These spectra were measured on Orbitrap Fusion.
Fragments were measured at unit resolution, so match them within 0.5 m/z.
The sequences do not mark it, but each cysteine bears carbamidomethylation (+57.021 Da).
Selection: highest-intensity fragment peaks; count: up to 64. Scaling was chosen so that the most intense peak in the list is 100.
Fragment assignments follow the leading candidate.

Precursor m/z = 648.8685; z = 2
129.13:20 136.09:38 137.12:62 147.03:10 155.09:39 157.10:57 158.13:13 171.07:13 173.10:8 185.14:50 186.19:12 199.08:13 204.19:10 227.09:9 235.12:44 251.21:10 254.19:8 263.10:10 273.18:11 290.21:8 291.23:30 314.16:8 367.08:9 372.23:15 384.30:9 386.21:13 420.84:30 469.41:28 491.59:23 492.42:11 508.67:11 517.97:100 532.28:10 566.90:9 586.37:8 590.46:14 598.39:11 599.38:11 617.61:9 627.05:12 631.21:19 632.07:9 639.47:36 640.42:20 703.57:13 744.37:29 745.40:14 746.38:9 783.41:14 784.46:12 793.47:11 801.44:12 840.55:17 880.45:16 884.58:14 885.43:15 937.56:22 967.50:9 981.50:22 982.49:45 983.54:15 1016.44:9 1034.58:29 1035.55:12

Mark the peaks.
155.09: y1, 291.23: y2, 590.46: y5, 703.57: y6, 840.55: y7, 420.84: y7^2, 937.56: y8, 469.41: y8^2, 1034.58: y9, 517.97: y9^2, 263.10: b2, 137.12: y1-H2O, 273.18: y2-H2O, 235.12: a2, 639.47: prec-H2O^2, 1035.55: y9 iso1

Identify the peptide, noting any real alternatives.
1. YVPPHLSPDK[+8.0142]K[+8.0142]: 99%